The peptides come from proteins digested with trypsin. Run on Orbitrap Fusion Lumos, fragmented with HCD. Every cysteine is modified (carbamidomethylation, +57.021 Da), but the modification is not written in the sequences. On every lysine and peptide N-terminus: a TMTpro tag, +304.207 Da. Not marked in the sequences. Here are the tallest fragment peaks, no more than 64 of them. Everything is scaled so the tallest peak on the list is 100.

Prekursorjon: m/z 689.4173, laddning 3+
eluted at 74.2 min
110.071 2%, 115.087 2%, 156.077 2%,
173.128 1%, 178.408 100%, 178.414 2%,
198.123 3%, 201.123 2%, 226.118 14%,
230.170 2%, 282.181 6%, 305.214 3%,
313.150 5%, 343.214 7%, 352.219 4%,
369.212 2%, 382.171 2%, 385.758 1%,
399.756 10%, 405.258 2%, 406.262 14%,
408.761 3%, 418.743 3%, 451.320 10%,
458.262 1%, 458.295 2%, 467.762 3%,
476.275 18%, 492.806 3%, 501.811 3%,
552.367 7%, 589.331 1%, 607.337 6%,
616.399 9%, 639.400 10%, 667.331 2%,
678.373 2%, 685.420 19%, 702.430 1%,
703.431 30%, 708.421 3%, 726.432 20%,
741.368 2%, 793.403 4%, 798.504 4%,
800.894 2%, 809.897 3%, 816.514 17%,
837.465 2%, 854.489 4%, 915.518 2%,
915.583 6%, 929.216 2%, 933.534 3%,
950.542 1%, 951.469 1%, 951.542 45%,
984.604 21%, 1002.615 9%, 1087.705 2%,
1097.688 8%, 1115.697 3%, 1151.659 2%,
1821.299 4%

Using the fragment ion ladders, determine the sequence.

The neutral mass is 2065.230 Da for the 3+ precursor at m/z 689.4173.

From a start of water plus a proton (19.018), the y ions read from the C-terminal end:
y1 451.320: +432.302 = K(+304.21)
y2 552.367: +101.047 = T
y3 639.400: +87.033 = S
y4 726.432: +87.032 = S
y5 854.489: +128.057 = Q
y6 951.542: +97.053 = P
y8 1151.659: +200.117 = possibly L/I + S, or T + V
MH+ - last y ion: 914.58 = a stretch that the mass alone does not identify

The b ions, taken from the N-terminus, build up from a proton (1.007):
b1 406.262: +405.255 = T with the terminal +304.21
b3 616.399: +210.137 = possibly L/I + P
b4 703.431: +87.032 = S
b5 816.514: +113.083 = L/I
b6 915.583: +99.069 = V
b7 1002.615: +87.032 = S
b8 1115.697: +113.082 = L/I

These steps get as far as T(210.137 Da)SLVSLPQSSTK, leaving the gaps open. L = Leu or Ile.

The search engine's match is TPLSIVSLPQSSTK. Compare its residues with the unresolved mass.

- PL: calculated 210.137, observed 210.137
The whole peptide comes to 2065.228 Da, against 2065.230 measured.

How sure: 99%
Labelled peaks: internal-LS-CO at 173.128; internal-PQ-CO at 198.123; internal-LS at 201.123; internal-PQ at 226.118; tag ion at 305.214; internal-PQS at 313.150; b1 at 406.262; y5-H2O++ at 418.743; y1 at 451.320; y6-NH3++ at 467.762; y6++ at 476.275; y2 at 552.367; b3 at 616.399; y3 at 639.400; b4-H2O at 685.420; b4 at 703.431; y4-H2O at 708.421; y4 at 726.432; b5-H2O at 798.504; b5 at 816.514; y5-NH3 at 837.465; y5 at 854.489; b6 at 915.583; y6-H2O at 933.534; y6 at 951.542; b7-H2O at 984.604; b7 at 1002.615; a8 at 1087.705; b8-H2O at 1097.688; b8 at 1115.697; y8 at 1151.659